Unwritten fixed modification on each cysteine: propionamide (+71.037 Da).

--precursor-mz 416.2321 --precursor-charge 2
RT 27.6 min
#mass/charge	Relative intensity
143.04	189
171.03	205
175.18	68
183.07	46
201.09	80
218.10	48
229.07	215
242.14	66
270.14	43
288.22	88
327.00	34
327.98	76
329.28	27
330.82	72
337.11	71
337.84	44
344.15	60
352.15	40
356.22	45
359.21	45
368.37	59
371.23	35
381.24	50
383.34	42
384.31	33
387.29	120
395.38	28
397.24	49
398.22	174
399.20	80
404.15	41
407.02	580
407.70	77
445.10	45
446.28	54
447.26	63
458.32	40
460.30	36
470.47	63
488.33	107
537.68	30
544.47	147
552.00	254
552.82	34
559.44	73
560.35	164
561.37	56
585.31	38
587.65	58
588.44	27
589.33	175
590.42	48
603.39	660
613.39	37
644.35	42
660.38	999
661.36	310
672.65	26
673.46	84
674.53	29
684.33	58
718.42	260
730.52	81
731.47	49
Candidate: IDDTVLR - 0.99
Calculated mass: 830.4498 Da
Mass error: -0.2 ppm
Matched intensity: 32%
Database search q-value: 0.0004
Neutral mass: 830.450 Da
Order not fixed by the main ion series: none
What each peak is: 603.39 -> y5, 407.02 -> parent-H2O++, 718.42 -> y6, 229.07 -> b2, 387.29 -> y3, 488.33 -> y4, 288.22 -> y2, 201.09 -> a2, 175.18 -> y1, 344.15 -> b3, 585.31 -> y5-H2O

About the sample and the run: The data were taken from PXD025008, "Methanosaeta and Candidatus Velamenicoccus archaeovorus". Recorded for this sample: run type: fraction series; organism: Methanosaeta and Candidatus Velamenicoccus archaeovorus (enrichment culture); material: cells; medium: methanogenic medium with limonene as carbon source; extract: 10 000 S pellet (10kS cells); fraction: gel slice 02. Cleavage enzyme: trypsin. Spectra were recorded on LTQ Orbitrap Velos using CID fragmentation. Low-resolution MS/MS; allow 0.5 m/z on fragment masses.